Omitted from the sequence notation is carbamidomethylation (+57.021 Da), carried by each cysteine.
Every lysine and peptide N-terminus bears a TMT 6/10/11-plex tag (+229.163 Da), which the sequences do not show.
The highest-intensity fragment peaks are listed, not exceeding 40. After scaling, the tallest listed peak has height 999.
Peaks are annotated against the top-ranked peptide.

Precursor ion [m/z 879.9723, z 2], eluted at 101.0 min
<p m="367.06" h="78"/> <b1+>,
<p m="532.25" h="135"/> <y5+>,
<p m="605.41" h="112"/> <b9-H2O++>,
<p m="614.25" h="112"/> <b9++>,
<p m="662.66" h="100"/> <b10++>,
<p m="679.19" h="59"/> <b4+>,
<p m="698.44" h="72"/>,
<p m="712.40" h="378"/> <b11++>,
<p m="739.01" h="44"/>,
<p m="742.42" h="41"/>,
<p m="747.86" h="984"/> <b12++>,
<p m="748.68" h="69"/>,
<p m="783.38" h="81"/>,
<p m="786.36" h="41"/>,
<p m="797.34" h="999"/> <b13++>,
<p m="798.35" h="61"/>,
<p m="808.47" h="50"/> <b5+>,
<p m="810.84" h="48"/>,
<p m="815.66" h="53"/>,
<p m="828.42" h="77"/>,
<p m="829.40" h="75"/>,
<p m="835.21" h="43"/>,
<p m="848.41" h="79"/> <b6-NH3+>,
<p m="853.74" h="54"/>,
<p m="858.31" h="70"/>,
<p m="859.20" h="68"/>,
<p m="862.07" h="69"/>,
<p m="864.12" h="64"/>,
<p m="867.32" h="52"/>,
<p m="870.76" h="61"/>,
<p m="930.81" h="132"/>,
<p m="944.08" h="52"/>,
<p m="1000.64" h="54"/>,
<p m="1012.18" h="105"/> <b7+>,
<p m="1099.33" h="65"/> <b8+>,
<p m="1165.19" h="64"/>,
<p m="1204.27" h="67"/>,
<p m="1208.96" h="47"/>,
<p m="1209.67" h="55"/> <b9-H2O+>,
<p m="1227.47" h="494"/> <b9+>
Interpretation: HVNVEGFSQPVAVF
Conf.: 99%
Formula: C79[13C]4H124N19[15N]O22
Theoretical neutral mass: 1757.9304 Da
Precursor mass error: -0.2 ppm
Share of listed intensity explained: 71%
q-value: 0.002
Protein match: Carboxylesterase 1F (Ces1f, Q91WU0)
Residues: 37-50
Order taken from the database: V2-V4, G6-F7

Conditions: The sample material stems from Mus musculus. Conditions of this sample: material: jejunal tissue. Proteolytic enzyme: trypsin. MS/MS on Orbitrap Fusion Lumos, fragmentation by CID. Fragment m/z values are accurate only to about 0.5.